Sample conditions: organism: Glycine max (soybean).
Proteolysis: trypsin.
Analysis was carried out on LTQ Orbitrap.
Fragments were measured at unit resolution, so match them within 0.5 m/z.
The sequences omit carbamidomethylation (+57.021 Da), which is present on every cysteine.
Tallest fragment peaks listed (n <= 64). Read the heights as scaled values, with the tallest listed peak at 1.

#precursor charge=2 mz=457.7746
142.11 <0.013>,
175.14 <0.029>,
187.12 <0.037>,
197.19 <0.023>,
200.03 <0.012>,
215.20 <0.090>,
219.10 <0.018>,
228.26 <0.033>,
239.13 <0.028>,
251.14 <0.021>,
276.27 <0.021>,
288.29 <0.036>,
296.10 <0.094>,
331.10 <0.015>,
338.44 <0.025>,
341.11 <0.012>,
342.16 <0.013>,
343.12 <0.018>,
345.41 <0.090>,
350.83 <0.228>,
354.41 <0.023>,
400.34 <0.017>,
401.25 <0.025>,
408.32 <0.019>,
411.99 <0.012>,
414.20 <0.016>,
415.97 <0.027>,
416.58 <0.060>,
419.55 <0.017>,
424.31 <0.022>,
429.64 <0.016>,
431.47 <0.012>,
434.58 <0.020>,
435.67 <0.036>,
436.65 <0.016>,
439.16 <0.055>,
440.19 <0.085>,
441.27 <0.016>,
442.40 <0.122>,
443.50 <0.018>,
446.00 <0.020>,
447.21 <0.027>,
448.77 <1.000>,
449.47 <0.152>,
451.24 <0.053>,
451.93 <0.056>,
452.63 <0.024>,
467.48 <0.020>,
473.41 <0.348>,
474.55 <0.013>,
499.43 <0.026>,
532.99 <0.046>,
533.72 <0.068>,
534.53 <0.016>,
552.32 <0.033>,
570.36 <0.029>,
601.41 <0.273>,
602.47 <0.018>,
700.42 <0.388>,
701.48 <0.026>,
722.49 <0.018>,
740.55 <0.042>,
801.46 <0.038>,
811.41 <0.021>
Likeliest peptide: LTVQGAGLR
Confidence in the match: 0.99
Modified residues: none
Chemical formula: C39H71N13O12
Monoisotopic mass: 913.5345 Da
Precursor mass error: +0.1 ppm
Cleavages seen: 8 of 8
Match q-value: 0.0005
Observed mass: 913.535 Da
Order not shown by the fragments: none
Peak assignments:
- precursor-H2O++, 448.77
- y7, 700.42
- y5, 473.41
- y6, 601.41
- y7++, 350.83
- b4, 442.40
- b3-H2O, 296.10
- y3, 345.41
- b2, 215.20
- b8, 740.55
- y8, 801.46
- a2, 187.12
- y2, 288.29
- b6-H2O, 552.32
- y1, 175.14
- b6, 570.36
- y7 iso1, 701.48
- b5, 499.43
- b2-H2O, 197.19
- b4-H2O, 424.31
- y6 iso1, 602.47
- b4 iso1, 443.50
- y5 iso1, 474.55